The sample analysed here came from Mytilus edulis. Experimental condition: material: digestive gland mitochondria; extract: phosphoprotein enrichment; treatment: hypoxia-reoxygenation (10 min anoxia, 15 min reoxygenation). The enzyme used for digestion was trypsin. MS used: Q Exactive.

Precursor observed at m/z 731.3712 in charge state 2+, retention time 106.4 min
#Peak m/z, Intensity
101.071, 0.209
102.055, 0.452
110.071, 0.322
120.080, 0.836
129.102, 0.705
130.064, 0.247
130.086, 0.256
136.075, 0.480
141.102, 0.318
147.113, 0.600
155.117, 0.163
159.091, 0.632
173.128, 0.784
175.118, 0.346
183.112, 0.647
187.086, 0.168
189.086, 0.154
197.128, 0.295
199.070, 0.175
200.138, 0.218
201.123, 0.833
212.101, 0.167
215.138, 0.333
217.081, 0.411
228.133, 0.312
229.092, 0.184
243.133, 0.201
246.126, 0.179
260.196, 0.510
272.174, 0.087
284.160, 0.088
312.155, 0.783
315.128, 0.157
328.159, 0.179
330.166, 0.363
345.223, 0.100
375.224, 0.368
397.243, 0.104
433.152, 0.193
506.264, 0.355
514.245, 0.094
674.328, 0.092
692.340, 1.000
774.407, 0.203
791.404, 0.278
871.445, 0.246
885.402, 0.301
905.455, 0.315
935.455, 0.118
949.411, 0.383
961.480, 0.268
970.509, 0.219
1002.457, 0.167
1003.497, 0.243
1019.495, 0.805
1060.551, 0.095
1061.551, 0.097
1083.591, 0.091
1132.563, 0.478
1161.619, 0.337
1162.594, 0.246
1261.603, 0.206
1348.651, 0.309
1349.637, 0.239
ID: ISEINNVWMDLK
How sure: 0.99
Mods: none
Elemental formula: C65H104N16O20S
Monoisotopic mass: 1460.7334 Da
Share of listed intensity explained: 61%
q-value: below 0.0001
Source protein: Spectrin beta chain (MEDL_33066, A0A8S3SNE2)
Position in protein: 947-958
Taxon: Mytilus edulis
Stretches of unproven order: none
Peak annotations: 102.055: imm. E, 129.102: y1-H2O, 130.086: y1-NH3, 147.113: y1, 159.091: imm. W, 173.128: a2, 183.112: b2-H2O, 189.086: internal-SE-CO, 199.070: internal-SE-H2O, 200.138: internal-IN-CO, 201.123: b2, 215.138: internal-EI-CO, 217.081: internal-SE, 228.133: internal-IN, 229.092: internal-NN, 243.133: internal-EI, 260.196: y2, 312.155: b3-H2O, 328.159: internal-NNV, 330.166: b3, 375.224: y3, 433.152: internal-WMD, 506.264: y4, 674.328: y5-H2O, 692.340: y5, 791.404: y6, 905.455: y7, 1002.457: y8-NH3, 1019.495: y8, 1348.651: y11